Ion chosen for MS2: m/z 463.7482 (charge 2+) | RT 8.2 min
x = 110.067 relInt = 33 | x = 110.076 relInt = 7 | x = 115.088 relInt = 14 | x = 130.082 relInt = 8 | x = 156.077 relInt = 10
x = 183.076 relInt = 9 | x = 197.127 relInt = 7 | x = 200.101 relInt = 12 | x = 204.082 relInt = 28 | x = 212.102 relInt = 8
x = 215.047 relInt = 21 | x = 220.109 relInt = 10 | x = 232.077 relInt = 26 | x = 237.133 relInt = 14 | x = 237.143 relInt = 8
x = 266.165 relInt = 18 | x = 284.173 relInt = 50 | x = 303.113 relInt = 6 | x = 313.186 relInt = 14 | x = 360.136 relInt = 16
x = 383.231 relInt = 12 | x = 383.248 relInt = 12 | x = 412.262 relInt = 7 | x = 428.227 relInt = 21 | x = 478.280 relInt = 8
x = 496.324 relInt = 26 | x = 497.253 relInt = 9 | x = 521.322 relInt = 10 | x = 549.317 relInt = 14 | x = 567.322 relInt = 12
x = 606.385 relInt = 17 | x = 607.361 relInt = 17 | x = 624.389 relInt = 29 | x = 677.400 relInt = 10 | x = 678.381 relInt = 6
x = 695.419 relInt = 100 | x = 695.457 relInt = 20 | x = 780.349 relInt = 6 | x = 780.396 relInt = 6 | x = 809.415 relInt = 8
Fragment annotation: 284.173 = y2 +HK | 496.324 = y4 +IV | 624.389 = y5 +Q | 695.419 = y6 +A | 428.227 = y7 2+ +C(cam) | 232.077 = b2 +AC(cam) | 303.113 = b3 +A | 780.396 = b7 | 607.361 = y5-NH3 | 678.381 = y6-NH3 | 204.082 = a2 | 313.186 = int(AQI) | 360.136 = int(C(cam)AQ) | 478.280 = int(QIVH)
Potential peptides:
- AC(cam)AQIVHK (prob. 99%)
Theoretical neutral mass: 925.4804 Da | Precursor error: +1.6 ppm | Order taken from the database: I5-V6

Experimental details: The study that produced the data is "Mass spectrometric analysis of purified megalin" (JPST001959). Sample source (organism): Rattus rattus. The sample: extract: purified megalin with co-purified proteins. Proteolysis was carried out with trypsin. The spectra were recorded on TripleTOF 5600.